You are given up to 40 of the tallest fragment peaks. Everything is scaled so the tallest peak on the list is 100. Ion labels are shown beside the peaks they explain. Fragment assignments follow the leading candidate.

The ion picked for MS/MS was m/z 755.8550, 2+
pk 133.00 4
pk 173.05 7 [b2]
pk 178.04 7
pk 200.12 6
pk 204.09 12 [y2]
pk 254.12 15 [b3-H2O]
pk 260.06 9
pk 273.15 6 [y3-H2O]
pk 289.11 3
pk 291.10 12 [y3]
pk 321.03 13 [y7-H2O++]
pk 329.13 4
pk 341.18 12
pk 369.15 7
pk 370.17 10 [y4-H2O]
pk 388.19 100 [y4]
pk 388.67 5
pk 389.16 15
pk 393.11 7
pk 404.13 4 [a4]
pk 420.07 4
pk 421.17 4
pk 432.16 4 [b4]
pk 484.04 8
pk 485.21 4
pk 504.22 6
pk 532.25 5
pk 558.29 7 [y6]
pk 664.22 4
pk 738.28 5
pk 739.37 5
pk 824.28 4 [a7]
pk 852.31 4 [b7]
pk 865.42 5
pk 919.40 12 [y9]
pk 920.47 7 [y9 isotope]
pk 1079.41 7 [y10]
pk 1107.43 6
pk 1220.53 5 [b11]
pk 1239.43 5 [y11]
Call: ATVC(+57.02)C(+57.02)YPTGIPSGK - confident, 99%
Modifications: carbamidomethylation on C4 and carbamidomethylation on C5 | Formula: C64H103N17O21S2 | Theoretical neutral mass: 1509.6956 Da | Mass error: -0.1 ppm | Matched intensity: 64% | Backbone bonds with an ion: 9 of 13 | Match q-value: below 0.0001 | Species: Trichodesmium erythraeum | Residues the ladder does not order: A1-T2, Y6-P7, G9-I10, G13-K14

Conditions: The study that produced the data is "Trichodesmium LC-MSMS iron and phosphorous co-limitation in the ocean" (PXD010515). The sample comes from Trichodesmium erythraeum IMS101. The sample: strain: IMS101. Proteins were subjected to digestion with trypsin. The data come from Orbitrap Fusion. Fragment masses are of low resolution, good to about 0.5 m/z.